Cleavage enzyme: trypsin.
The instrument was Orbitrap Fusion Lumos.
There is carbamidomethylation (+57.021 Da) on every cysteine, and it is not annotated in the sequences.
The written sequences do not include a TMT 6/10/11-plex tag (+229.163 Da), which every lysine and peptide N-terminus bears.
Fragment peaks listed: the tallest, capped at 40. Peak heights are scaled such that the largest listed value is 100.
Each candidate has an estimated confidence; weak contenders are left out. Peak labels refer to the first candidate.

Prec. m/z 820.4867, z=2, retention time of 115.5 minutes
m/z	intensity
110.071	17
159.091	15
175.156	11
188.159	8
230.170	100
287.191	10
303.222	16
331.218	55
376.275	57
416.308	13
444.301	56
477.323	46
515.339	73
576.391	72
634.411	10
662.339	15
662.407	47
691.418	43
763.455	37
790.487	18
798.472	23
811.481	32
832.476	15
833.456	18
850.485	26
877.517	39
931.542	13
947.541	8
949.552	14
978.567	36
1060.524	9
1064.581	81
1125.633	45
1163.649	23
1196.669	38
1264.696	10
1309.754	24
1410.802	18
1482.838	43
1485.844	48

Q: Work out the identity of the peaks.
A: 376.275 y1 +K | 477.323 y2 +T | 576.391 y3 +V | 691.418 y4 +D | 790.487 y5 +V | 877.517 y6 +S | 978.567 y7 +T | 1125.633 y8 +F | 1196.669 y9 +A | 1309.754 y10 +L | 331.218 b1 +T | 444.301 b2 +L | 515.339 b3 +A | 662.407 b4 +F | 763.455 b5 +T | 850.485 b6 +S | 949.552 b7 +V | 1064.581 b8 +D | 1163.649 b9 +V | 1264.696 b10 +T | 832.476 b6-18 | 931.542 b7-18 | 303.222 a1 | 416.308 a2 | 634.411 a4 | 811.481 precursor-18^2 | 230.170 cleaved tag

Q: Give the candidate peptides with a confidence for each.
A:
1) TLAFTSVDVTK [99%]

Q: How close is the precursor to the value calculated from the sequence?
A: By calculation the m/z is 820.4872, which means an error of -0.6 ppm.

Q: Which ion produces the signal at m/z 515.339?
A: You are looking at b3 at m/z 515.339, which corresponds to the first 3 residues (TLA), charge 1+.